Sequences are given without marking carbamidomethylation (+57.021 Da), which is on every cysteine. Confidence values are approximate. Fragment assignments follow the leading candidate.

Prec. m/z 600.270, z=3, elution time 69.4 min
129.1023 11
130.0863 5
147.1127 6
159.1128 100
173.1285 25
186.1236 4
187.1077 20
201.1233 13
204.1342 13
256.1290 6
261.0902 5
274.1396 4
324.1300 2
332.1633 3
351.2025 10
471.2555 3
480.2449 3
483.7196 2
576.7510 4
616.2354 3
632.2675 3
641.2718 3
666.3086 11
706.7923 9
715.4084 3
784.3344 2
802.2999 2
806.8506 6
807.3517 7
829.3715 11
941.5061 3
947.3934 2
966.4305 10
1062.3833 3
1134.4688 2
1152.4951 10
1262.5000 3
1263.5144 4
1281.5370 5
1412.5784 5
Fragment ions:
147.1127,y_1+
204.1342,y_2+
351.2025,y_3+
480.2449,y_4+
666.3086,y_6+
829.3715,y_7+
966.4305,y_8+
483.7196,y_8++
1152.4951,y_10+
576.7510,y_10++
1281.5370,y_11+
641.2718,y_11++
1412.5784,y_12+
706.7923,y_12++
806.8506,y_14++
187.1077,b_2+
274.1396,b_3+
129.1023,y_1-H2O+
130.0863,y_1-NH3+
186.1236,y_2-H2O+
632.2675,y_11-H2O++
256.1290,b_3-H2O+
159.1128,a_2+
173.1285,int SL-CO
201.1233,int SL
261.0902,int ME
324.1300,int GEH
332.1633,int SLM
807.3517,y_14++ iso1
Proposed sequence: SVSLMEGEHYGEEFGK
How sure: 0.99
Calculated mass: 1797.7880 Da | Matched intensity: 91% | Bond coverage: 12 of 15 | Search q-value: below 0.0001

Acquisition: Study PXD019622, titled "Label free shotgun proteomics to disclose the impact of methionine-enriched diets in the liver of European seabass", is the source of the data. The sample analysed here came from Dicentrarchus labrax. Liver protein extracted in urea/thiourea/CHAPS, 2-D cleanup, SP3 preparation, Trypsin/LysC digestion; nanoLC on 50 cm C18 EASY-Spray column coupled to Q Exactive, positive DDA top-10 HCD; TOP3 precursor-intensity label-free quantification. Conditions of this sample: material: liver; time: 85 days of feeding. The peptides result from digestion with trypsin. Measured on Q Exactive.